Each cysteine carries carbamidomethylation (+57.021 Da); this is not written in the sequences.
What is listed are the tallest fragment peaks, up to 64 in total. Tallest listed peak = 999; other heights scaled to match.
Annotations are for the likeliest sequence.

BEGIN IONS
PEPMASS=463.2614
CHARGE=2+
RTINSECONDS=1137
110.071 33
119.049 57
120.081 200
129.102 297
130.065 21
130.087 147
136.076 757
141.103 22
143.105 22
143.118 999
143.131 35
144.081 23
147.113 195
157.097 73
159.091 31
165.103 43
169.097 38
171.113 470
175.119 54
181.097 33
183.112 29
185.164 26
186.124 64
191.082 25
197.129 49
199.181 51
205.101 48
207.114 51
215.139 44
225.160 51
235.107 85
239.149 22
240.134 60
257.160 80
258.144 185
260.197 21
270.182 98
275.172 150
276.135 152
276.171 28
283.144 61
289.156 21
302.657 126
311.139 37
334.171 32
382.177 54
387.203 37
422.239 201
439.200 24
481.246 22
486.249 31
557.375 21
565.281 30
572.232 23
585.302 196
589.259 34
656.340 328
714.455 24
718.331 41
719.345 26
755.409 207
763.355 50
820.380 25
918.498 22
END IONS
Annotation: 143.118 [a_2], 136.076 [imm Y], 171.113 [b_2], 656.340 [y_5], 129.102 [y_1-H2O], 755.409 [y_6], 422.239 [y_3], 120.081 [imm F], 585.302 [y_4], 147.113 [y_1], 258.144 [y_2-NH3], 276.135 [int(FQ)], 275.172 [y_2], 130.087 [y_1-NH3], 270.182 [b_3], 235.107 [int(AY)], 257.160 [y_2-H2O], 283.144 [int(YF-CO)], 382.177 [int(AYF)], 207.114 [int(AY-CO)], 311.139 [int(YF)], 439.200 [int(YFQ)], 481.246 [int(VAYF)]
Peptide call: GLVAYFQK
Estimated probability: 0.99
Modifications: none | Molecular formula: C45H68N10O11 | Calculated mass: 924.5069 Da | Error: +1.5 ppm | Bond coverage: 6 of 7 | From protein: 40S ribosomal protein S16 (LOC100835886, I1INP1) | Location: 94-101 | Species: Brachypodium distachyon

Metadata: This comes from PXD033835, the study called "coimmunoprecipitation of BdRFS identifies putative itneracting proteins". Organism(s): Brachypodium distachyon. Recorded for this sample: material: leaf; health: healthy; extract: co-immunoprecipitation eluate, in-gel trypsin digest. Proteolysis was carried out with trypsin. Mass spectrometer: Q Exactive HF. Fragmentation method: HCD.